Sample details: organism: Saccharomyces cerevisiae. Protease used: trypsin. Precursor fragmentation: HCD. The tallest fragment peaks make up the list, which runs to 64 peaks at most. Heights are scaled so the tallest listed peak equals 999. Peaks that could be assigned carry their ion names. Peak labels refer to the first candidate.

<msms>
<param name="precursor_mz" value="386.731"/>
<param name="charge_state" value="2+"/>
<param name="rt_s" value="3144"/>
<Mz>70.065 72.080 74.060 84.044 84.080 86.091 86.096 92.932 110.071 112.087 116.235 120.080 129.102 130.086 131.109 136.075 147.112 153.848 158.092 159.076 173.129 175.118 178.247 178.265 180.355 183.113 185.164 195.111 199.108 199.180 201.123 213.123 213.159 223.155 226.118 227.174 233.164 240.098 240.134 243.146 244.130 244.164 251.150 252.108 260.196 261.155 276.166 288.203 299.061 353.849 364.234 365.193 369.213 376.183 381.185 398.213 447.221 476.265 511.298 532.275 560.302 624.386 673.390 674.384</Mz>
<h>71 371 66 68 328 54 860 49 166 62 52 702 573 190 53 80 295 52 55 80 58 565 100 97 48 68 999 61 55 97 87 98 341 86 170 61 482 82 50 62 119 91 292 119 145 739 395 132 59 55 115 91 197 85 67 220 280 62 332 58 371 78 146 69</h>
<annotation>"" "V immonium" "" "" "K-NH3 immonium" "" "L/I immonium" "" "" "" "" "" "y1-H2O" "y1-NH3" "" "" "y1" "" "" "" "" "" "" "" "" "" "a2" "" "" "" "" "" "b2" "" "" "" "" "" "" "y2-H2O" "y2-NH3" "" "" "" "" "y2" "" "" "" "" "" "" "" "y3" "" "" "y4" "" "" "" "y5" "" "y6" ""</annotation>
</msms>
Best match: VLIADNK
Probability correct: 99%
Other possibilities: none in contention
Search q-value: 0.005 | Order taken from the database: none